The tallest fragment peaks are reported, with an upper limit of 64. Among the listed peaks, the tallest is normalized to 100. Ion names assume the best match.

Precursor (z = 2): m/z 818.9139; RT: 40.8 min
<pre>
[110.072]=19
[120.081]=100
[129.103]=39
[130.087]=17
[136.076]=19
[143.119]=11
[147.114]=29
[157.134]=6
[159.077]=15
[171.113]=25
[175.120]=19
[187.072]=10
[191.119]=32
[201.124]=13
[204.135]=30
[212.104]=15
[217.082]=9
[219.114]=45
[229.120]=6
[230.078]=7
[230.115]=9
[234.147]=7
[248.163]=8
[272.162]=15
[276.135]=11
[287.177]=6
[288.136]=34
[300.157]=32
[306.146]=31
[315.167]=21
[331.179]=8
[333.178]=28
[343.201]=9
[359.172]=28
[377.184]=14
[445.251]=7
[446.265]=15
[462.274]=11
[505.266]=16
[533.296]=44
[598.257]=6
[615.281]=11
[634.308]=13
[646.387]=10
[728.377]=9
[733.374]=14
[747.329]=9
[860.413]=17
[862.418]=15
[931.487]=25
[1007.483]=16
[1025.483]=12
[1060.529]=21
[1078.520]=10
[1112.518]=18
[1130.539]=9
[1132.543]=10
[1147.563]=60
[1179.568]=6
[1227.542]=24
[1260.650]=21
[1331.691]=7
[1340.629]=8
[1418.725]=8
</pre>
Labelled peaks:
y1 +K: 147.114
y2 +G: 204.135
y3 +E: 333.178
y4 +I: 446.265
y5 +S: 533.296
y9: 931.487
y10 +E: 1060.529
y11 +S: 1147.563
y12 +L: 1260.650
y13 +A: 1331.691
y14 +S: 1418.725
b2 +FA: 219.114
b3 +S: 306.146
b4 +A: 377.184
y1-H2O: 129.103
y1-NH3: 130.087
y3-H2O: 315.167
y11-NH3: 1130.539
b3-H2O: 288.136
b4-H2O: 359.172
a2: 191.119
internal AS: 159.077
internal EG: 187.072
internal LS: 201.124
internal ASA-H2O: 212.104
internal SE: 217.082
internal ASA: 230.115
internal SAL: 272.162
internal IEG: 300.157
internal ASAL: 343.201
imm F: 120.081
Best candidate: FASALSENGNISIEGK
P(correct): 0.99
Formula: C70H113N19O26 | Calculated mass: 1635.8104 Da | Backbone bonds with an ion: 11 of 15 | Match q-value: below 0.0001

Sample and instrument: Proteins were subjected to digestion with trypsin. These are HCD spectra.